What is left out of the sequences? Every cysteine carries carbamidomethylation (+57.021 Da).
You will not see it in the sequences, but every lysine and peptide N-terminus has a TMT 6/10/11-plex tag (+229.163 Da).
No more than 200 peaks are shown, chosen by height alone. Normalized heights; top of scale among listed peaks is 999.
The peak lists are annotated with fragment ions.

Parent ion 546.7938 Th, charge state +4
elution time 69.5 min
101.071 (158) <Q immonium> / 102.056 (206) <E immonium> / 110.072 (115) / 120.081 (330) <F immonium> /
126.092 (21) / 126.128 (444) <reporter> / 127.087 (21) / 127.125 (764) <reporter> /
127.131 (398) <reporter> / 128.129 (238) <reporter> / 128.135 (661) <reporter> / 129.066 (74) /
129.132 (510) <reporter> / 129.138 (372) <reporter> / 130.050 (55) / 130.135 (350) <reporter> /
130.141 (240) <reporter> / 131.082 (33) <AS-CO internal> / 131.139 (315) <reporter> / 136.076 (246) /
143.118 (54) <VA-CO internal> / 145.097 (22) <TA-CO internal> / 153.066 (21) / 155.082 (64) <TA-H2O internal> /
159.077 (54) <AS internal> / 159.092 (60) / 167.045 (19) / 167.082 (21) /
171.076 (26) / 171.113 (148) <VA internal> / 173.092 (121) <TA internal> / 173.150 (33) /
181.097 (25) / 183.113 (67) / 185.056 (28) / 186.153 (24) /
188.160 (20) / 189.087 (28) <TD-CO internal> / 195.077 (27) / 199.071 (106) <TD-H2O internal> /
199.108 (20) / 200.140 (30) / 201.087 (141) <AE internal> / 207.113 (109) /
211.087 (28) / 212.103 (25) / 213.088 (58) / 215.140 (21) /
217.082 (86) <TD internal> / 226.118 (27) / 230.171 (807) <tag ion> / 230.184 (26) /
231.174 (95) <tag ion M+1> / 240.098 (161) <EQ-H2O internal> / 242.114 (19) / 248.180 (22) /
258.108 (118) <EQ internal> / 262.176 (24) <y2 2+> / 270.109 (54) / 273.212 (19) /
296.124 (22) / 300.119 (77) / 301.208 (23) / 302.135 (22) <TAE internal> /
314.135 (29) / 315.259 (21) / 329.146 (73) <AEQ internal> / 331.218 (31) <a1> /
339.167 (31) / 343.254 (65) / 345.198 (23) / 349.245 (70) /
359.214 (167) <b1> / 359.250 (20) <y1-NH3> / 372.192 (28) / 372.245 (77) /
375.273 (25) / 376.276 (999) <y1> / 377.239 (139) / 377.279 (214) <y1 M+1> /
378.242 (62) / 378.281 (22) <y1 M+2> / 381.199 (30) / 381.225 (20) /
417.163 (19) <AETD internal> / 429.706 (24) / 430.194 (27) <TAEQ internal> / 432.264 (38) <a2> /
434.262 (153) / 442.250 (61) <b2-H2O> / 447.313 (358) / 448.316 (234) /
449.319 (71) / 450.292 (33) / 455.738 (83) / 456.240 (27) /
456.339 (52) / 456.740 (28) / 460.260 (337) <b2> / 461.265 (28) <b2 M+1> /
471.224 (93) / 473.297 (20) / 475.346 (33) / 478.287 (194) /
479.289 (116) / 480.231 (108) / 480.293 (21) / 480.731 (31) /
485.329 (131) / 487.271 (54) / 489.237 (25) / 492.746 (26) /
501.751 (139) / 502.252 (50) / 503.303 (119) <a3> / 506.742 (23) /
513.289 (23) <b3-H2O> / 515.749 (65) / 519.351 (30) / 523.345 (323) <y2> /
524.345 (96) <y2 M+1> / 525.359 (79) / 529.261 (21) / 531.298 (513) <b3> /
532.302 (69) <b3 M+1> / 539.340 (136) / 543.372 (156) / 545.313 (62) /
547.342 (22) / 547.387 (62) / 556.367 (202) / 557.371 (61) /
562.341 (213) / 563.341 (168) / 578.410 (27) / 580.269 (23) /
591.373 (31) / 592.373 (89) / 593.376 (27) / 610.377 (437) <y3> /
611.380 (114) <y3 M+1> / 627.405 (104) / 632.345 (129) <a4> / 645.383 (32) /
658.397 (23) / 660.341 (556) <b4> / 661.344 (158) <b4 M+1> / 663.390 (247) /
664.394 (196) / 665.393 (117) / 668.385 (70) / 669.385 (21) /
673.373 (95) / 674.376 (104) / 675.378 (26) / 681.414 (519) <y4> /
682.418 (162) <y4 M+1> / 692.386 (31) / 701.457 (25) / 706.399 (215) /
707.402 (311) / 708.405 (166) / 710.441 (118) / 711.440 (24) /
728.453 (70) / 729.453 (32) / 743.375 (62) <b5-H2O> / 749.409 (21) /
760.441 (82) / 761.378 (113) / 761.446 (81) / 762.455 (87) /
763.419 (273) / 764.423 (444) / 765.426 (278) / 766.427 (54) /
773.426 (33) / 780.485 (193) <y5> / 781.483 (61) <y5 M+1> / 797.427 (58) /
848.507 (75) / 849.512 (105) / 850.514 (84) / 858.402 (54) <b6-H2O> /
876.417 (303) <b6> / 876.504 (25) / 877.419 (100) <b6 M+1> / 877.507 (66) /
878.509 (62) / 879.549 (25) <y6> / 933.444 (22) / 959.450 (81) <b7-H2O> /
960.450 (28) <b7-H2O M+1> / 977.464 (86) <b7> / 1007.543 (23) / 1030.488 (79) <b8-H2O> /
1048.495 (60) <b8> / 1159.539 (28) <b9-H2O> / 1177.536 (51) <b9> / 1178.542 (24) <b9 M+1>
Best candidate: ETAETDTAEQVVASFK, high, 99%
Modifications: only the fixed ones; Molecular formula: C89[13C]8H156N20[15N]2O34; Intensity explained: 58%; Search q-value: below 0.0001; Source protein: Alpha-actinin-3 (Actn3, O88990); Residues: 827-842; Measured neutral mass: 2183.146 Da

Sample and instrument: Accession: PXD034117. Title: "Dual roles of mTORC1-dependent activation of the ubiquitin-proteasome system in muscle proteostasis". In terms of species, the sample is from Mus musculus. Conditions of this sample: material: skeletal muscle. Digested with trypsin. Measurements were performed with Q Exactive HF as the instrument.